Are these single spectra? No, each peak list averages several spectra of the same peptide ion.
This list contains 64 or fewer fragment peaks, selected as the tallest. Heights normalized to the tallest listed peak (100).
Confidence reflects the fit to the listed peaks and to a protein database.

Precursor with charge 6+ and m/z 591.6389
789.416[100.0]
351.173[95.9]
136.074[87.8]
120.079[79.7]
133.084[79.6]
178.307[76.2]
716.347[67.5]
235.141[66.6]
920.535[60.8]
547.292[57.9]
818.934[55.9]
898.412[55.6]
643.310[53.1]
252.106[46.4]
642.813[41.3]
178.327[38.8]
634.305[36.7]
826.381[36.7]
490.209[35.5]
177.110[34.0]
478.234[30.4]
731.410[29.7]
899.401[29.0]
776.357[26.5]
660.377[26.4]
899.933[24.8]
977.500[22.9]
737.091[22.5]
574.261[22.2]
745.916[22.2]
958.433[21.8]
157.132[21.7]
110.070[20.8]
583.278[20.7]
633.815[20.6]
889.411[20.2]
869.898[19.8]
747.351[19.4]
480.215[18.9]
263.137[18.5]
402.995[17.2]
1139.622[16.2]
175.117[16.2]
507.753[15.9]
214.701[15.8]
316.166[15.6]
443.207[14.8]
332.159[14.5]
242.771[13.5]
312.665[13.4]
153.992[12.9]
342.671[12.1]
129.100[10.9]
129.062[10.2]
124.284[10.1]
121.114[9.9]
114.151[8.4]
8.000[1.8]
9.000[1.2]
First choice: NHVPVLAIAAHIPSSEIGSGYFQETHPQELFR (prob. 90%)
Calculated monoisotopic mass: 3543.7899 Da; Explained intensity: 50%; Cleavages seen: 13 of 31; From protein: Pyruvate dehydrogenase [ubiquinone] (poxB, P07003); Species: Escherichia coli; Order not fixed by the main ion series: N1-H2, P4-V5, I8-E16, G20-Y21, Q23-H26, P27-F31
Marked peaks: immonium H = 110.07, immonium F = 120.08, immonium Y = 136.07, y1 = 175.12, b2 = 252.11, b3 = 351.17, b5 = 547.29, y10-NH3²⁺ = 634.31, y10²⁺ = 642.81, y10²⁺ isotope = 643.31, b6 = 660.38, y11²⁺ = 716.35, b7 = 731.41, y6 = 789.42, b16²⁺ = 818.93, y13²⁺ = 826.38, y14²⁺ = 869.90, y15-H2O²⁺ = 889.41, y15²⁺ = 898.41

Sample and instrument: Sample origin: Escherichia coli. The experiment used HCD for fragmentation.